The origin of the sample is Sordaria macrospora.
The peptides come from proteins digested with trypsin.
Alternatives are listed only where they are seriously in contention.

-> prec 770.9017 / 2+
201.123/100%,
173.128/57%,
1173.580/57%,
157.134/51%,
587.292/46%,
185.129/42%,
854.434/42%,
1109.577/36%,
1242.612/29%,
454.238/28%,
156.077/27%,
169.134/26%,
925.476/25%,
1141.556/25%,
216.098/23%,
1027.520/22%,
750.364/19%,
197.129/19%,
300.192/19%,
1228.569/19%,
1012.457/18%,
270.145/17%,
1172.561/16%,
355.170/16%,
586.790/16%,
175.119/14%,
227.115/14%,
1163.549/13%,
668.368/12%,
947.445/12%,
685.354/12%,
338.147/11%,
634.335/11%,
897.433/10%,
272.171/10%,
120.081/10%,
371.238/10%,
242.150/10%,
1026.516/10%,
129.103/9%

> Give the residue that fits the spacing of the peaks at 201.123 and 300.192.
The interval measures 99.069 and matches valine (V), residue mass 99.068.

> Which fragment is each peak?
156.077 -> y1, 173.128 -> a2, 201.123 -> b2, 227.115 -> y2, 300.192 -> b3, 338.147 -> y3-NH3, 355.170 -> y3, 454.238 -> y4, 668.368 -> y6, 854.434 -> y8, 925.476 -> y9, 1026.516 -> y10

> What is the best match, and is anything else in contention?
SLVTNTAGETIVQAH
Estimated probability: 0.99

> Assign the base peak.
Identity of m/z 201.123: b2 - the first 2 residues (SL), charge 1+.